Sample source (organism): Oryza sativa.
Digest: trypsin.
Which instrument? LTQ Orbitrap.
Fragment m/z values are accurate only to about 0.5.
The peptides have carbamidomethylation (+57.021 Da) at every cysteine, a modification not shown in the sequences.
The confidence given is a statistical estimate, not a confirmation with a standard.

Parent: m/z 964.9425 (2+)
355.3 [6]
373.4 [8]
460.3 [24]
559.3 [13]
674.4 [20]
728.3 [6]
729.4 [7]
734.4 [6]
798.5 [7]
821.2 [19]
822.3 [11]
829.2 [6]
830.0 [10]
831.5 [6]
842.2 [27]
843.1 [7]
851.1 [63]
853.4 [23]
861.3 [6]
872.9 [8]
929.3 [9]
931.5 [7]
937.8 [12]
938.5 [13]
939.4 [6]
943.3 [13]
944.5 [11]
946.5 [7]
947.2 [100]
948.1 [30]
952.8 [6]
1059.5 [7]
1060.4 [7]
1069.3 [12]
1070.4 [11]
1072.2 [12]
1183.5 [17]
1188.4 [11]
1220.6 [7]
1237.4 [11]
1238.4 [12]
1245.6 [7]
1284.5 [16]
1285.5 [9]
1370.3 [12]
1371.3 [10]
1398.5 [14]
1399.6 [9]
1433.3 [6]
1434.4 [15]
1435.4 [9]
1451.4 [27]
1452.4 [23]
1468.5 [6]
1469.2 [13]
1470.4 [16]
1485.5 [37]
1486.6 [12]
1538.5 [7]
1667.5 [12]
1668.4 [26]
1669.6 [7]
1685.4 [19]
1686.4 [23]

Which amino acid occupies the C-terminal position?
Lysine, i.e. K.

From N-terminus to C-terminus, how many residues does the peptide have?
Length: 17 residues.

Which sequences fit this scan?
EVSQSNTNTFFDVSEPK
Probability correct: 0.99

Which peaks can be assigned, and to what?
460.3 = y4, 559.3 = y5 +V, 674.4 = y6 +D, 821.2 = y7 +F, 1069.3 = y9 +TF, 1183.5 = y10 +N, 1284.5 = y11 +T, 1398.5 = y12 +N, 1485.5 = y13 +S, 851.1 = y15^2+ +SQ, 1370.3 = b12, 1685.4 = b15 +VSE, 1468.5 = y13-NH3, 734.4 = y13-H2O^2+, 728.3 = b7-H2O, 729.4 = b7-NH3, 842.2 = b8-H2O, 943.3 = b9-H2O, 1237.4 = b11-H2O, 1238.4 = b11-NH3, 1451.4 = b13-H2O, 1538.5 = b14-H2O, 1667.5 = b15-H2O, 822.3 = y7 iso1, 1285.5 = y11 iso1, 1371.3 = b12 iso1, 1399.6 = y12 iso1, 1452.4 = b13-H2O iso1, 1486.6 = y13 iso1, 1686.4 = b15 iso1